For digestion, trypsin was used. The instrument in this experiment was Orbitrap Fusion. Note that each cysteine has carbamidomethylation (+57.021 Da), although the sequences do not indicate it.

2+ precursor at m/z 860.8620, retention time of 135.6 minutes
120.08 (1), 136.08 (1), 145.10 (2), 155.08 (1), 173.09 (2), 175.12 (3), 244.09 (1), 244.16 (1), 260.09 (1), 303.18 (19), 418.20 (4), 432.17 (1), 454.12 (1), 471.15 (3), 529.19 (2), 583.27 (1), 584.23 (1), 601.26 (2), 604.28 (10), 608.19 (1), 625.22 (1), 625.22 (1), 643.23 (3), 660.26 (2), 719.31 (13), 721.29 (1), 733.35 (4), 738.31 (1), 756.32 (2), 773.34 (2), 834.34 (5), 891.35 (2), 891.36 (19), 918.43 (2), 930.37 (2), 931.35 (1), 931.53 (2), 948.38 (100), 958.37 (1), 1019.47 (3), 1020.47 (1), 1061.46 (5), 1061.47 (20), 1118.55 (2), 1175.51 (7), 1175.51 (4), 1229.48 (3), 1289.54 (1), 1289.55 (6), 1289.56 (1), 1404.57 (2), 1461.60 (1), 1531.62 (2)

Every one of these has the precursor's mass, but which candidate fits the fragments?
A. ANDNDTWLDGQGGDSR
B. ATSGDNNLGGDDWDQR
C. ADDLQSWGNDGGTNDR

ATSGDNNLGGDDWDQR, candidate B. Tally of matched b and y ions: 1 for A, 17 for B and 1 for C.

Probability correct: 99%
Fragment assignments: 145.10 is a2 | 155.08 is b2-H2O | 173.09 is b2 | 175.12 is y1 | 244.09 is internal-DQ | 260.09 is internal-SGD | 303.18 is y2 | 418.20 is y3 | 432.17 is b5 | 529.19 is b6-NH3 | 604.28 is y4 | 643.23 is b7-NH3 | 660.26 is b7 | 719.31 is y5 | 756.32 is b8-NH3 | 773.34 is b8 | 834.34 is y6 | 891.36 is y7 | 930.37 is y8-H2O | 931.35 is y8-NH3 | 948.38 is y8 | 1061.47 is y9 | 1175.51 is y10 | 1289.55 is y11 | 1404.57 is y12 | 1461.60 is y13